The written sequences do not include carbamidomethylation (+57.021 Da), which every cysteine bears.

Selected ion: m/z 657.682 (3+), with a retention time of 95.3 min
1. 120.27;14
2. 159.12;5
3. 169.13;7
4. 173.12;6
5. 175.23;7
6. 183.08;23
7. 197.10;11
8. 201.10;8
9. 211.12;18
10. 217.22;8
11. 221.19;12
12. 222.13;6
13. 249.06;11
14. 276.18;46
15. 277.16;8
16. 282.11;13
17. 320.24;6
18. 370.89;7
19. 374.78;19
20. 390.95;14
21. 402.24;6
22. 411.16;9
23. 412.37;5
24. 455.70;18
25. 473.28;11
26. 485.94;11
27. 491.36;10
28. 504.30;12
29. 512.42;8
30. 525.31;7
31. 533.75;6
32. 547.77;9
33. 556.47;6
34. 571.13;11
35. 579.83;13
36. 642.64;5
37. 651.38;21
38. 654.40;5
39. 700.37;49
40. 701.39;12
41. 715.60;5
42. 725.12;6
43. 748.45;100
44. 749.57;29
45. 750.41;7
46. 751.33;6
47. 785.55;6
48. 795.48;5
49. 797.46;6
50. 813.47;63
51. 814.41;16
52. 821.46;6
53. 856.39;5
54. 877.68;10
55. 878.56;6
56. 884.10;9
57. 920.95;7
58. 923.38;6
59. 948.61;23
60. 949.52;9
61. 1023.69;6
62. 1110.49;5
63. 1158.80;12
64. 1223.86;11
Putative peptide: LRWDEIPLAEPFLDTR - very strong
Mods: none
Molecular formula: C91H139N23O26
Intensity explained: 61%
Backbone bonds with an ion: 10 of 15
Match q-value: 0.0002
From protein: Diaminopimelate epimerase (dapF, A9W6A5)
Position in protein: 132-147
Organism: Methylorubrum extorquens
Observed mass: 1970.024 Da
Stretches of unproven order: L1-E5, L13-D14
Peak assignments:
120.27 → imm F
159.12 → imm W
175.23 → y1
276.18 → y2
374.78 → y6++
455.70 → b7++
504.30 → y4
512.42 → b8++
547.77 → b9++
579.83 → y10++
651.38 → y5
700.37 → b5
701.39 → b5 13C
748.45 → y6
749.57 → y6 13C
785.55 → a6
795.48 → b6-H2O
813.47 → b6
814.41 → b6 13C
877.68 → y7
878.56 → y7 13C
948.61 → y8
949.52 → y8 13C
1023.69 → b8
1158.80 → y10

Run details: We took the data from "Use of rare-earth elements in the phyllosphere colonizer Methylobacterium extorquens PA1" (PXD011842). Origin (species): Methylorubrum extorquens PA1. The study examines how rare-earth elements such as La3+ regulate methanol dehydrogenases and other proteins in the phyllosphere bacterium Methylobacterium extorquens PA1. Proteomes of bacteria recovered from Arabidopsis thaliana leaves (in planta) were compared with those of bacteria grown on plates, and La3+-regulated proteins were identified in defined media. Conditions of this sample: strain: PA1; material: bacterial cells. Peptides were generated by digestion with trypsin. Precursors were fragmented using HCD; instrument: Orbitrap Fusion. Fragment masses are of low resolution, good to about 0.5 m/z.